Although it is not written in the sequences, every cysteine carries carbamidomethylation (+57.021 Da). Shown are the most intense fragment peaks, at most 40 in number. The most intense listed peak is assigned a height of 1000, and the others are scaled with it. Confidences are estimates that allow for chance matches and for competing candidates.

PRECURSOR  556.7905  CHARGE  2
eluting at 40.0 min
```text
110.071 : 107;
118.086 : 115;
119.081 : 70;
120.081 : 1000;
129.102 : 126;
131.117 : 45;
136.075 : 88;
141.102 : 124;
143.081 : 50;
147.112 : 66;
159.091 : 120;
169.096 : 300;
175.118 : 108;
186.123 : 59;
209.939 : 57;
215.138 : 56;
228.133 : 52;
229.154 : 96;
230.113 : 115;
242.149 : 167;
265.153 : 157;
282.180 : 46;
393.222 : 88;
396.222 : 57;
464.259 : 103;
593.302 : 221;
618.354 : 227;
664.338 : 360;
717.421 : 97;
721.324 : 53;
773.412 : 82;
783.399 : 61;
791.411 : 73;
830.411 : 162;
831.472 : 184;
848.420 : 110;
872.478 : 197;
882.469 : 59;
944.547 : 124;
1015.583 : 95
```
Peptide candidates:
1. AAIHAEAPSFV - 99%
PTMs: none
Elemental formula: C51H77N13O15
Monoisotopic mass: 1111.5662 Da
Mass error: +0.2 ppm
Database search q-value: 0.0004
Source protein: ATP synthase subunit beta (LOC116305101, A0A6P8IV21)
Position in protein: 192-202
Precursor neutral mass: 1111.566 Da
Matched peaks: {"Imm-F": 120.081, "b7": 664.338, "internal-AP": 169.096, "b6": 593.302, "b9-H2O": 830.411, "y2": 265.153, "internal-AP-CO": 141.102, "y1": 118.086, "b9": 848.420, "Imm-H": 110.071, "b5": 464.259, "b4": 393.222, "b2": 143.081}

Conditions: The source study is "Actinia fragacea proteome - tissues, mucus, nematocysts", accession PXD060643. The sample was sourced from Actinia fragacea. Conditions of this sample: extract: SDT buffer protein extract, trypsin digest. Enzymatic digestion was performed using trypsin. Analysis was carried out on Q Exactive HF.